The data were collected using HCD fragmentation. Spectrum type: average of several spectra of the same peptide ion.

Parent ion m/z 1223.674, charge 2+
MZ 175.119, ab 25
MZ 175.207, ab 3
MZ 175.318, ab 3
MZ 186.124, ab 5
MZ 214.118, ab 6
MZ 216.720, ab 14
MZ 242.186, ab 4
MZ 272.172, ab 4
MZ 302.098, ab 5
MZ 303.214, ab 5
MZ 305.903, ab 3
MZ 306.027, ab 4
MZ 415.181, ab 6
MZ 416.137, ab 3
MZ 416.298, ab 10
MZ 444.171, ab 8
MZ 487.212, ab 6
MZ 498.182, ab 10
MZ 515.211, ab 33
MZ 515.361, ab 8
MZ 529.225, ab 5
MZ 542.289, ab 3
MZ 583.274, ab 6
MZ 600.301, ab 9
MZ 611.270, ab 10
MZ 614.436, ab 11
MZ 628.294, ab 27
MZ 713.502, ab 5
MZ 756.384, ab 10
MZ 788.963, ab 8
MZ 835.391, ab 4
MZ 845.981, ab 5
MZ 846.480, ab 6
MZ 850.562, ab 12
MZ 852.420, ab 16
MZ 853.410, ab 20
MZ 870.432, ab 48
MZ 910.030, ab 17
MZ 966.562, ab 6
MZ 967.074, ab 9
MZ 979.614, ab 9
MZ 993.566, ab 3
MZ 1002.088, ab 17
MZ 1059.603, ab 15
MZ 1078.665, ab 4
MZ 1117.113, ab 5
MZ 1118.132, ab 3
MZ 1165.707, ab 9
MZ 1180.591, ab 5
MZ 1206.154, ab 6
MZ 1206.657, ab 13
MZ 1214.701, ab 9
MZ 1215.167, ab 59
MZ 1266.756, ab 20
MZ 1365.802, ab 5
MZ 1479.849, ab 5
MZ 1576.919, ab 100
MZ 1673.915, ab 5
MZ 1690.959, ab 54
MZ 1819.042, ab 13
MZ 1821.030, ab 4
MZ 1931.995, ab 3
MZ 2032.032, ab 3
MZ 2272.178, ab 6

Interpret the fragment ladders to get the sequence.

The precursor ion at m/z 1223.674 carries charge 2+, so its neutral mass is 2445.333 Da.

The y ions, taken from the C-terminus, build up from water plus a proton (19.018):
y1 175.119: +156.101 = R
y2 303.214: +128.095 = K
y3 416.298: +113.084 = L/I
y4 515.361: +99.063 = V
y5 614.436: +99.075 = V
y6 713.502: +99.066 = V
y7 850.562: +137.060 = H
y8 979.614: +129.052 = E
y9 1078.665: +99.051 = V
y10 1165.707: +87.042 = S
y11 1266.756: +101.049 = T
y13 1479.849: +213.093 = maybe N + V; order not shown
y14 1576.919: +97.070 = P
y15 1690.959: +114.040 = N
y16 1819.042: +128.083 = K
Step from the final y ion to the whole peptide (MH+): 627.30 = a gap, not read here

b series, reading in from the N-terminus, initial value a proton (1.007):
b2 214.118: +213.111 = maybe G + R, or N + V; order not shown
b4 444.171: +230.053 = a gap consistent with D + D
b5 515.211: +71.040 = A
b6 628.294: +113.083 = L/I
b7 756.384: +128.090 = K
b8 870.432: +114.048 = N
b? 1180.591: +310.159 = a gap, not read here
b? 1931.995: +751.404 = a gap, not read here

Result: {213.111}{230.053}ALKNP{213.093}TSVEHVVVLKR, incomplete where a mass is shown. Read L as L or I.

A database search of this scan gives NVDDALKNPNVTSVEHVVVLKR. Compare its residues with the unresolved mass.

213.111 = NV (calculated 213.111)
230.053 = DD (calculated 230.054)
213.093 = NV (calculated 213.111)
The peptide's calculated mass is 2445.334 Da.

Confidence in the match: 99%
Fragment matches:
175.119  y1
303.214  y2
416.298  y3
515.361  y4
614.436  y5
713.502  y6
850.562  y7
979.614  y8
1078.665  y9
1165.707  y10
1266.756  y11
1365.802  y12
1479.849  y13
1576.919  y14
788.963  y14^2
1690.959  y15
845.981  y15^2
1819.042  y16
910.030  y16^2
966.562  y17^2
1002.088  y18^2
1059.603  y19^2
1117.113  y20^2
214.118  b2
444.171  b4
515.211  b5
628.294  b6
756.384  b7
870.432  b8
1180.591  b11
1931.995  b18
1673.915  y15-NH3
993.566  y18-NH3^2
498.182  b5-NH3
611.270  b6-NH3
852.420  b8-H2O
853.410  b8-NH3
186.124  a2
487.212  a5
600.301  a6
1215.167  precursor-NH3^2
242.186  internal LK
302.098  internal DDA
415.181  internal DDAL
846.480  y15^2 iso1
967.074  y17^2 iso1